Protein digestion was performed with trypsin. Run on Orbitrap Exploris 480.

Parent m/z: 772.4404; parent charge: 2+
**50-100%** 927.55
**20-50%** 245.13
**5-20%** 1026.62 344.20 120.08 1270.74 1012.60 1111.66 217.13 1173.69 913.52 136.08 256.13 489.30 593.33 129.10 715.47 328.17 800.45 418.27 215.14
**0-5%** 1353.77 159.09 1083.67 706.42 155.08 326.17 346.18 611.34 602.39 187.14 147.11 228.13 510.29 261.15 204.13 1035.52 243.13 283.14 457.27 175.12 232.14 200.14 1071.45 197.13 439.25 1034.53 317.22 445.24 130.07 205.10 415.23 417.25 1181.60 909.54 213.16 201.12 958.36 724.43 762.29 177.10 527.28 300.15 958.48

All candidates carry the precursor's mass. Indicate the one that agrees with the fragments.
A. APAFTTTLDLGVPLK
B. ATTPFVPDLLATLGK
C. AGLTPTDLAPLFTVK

Option B. Matched b and y ions per candidate: 1 for A, 11 for B and 1 for C.

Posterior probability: 99%
Fragment matches:
y9 927.55
PF internal 245.13
y10 1026.62
PFV internal 344.20
Imm-F 120.08
y12 1270.74
PF-CO internal 217.13
y11 1173.69
b3-H2O 256.13
y5 489.30
y1-H2O 129.10
y7 715.47
TPF-H2O internal 328.17
y4 418.27
TL internal 215.14
y13-H2O 1353.77
b2-H2O 155.08
PDL internal 326.17
TPF internal 346.18
PDLLAT internal 611.34
y6 602.39
TL-CO internal 187.14
y1 147.11
PDLLA internal 510.29
y2 204.13
VP internal 197.13
PDLL internal 439.25
y3 317.22
TPFV internal 445.24
y9-H2O 909.54
TTP internal 300.15